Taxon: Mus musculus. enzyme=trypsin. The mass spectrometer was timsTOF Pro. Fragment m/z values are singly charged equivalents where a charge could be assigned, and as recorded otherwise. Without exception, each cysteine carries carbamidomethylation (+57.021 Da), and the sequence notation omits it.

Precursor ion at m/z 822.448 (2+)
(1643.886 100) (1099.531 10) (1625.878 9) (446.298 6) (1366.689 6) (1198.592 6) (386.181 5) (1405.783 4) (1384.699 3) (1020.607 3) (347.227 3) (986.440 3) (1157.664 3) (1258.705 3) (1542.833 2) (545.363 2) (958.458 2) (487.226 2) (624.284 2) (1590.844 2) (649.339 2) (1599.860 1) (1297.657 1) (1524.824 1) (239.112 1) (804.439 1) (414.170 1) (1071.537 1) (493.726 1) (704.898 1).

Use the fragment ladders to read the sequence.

At charge 2+, a precursor m/z of 822.448 gives a neutral mass of 1642.881 Da.

The y-ion series, read from the C-terminus, with a start of 19.018 (water plus a proton):
y 347.227: +328.209 = residues not identified by this step
y 446.298: +99.071 = V
y 545.363: +99.065 = V
y 1020.607: +475.244 = residues not identified by this step
y 1157.664: +137.057 = H
y 1258.705: +101.041 = T
y 1405.783: +147.078 = F
y 1542.833: +137.050 = H
Going from the last y ion to the whole peptide (MH+): 101.06 = T

b ions, from the N-terminus, starting at a proton (1.007):
b2 239.112: +238.105 = a gap that could be H + T
b3 386.181: +147.069 = F
b4 487.226: +101.045 = T
b5 624.284: +137.058 = H
b 986.440: +362.156 = residues not identified by this step
b 1099.531: +113.091 = L/I
b 1198.592: +99.061 = V
b 1297.657: +99.065 = V
b 1384.699: +87.042 = S
From the end of the b ladder to the whole peptide (MH+, less water): 241.18 = a gap that could be K + L/I

Combined: THFTH[362.156 Da]LVVS[241.18 Da]. These steps give only the mass of each gap. L is written for L/I.

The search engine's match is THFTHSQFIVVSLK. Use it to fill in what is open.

SQF accounts for the 362.156 gap (calc. 362.159).
LK accounts for the 241.18 gap (calc. 241.179).
The whole peptide comes to 1642.883 Da, against 1642.881 measured.

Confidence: 0.99
Fragment matches: b2 at 239.11 | y3 at 347.23 | b3 at 386.18 | y4 at 446.30 | b4 at 487.23 | b8++ at 493.73 | y5 at 545.36 | b5 at 624.28 | b11++ at 649.34 | b8 at 986.44 | y9 at 1020.61 | a9 at 1071.54 | b9 at 1099.53 | y10 at 1157.66 | b10 at 1198.59 | y11 at 1258.71 | b11 at 1297.66 | b12-H2O at 1366.69 | b12 at 1384.70 | y12 at 1405.78 | y13-H2O at 1524.82 | y13 at 1542.83 | p at 1643.89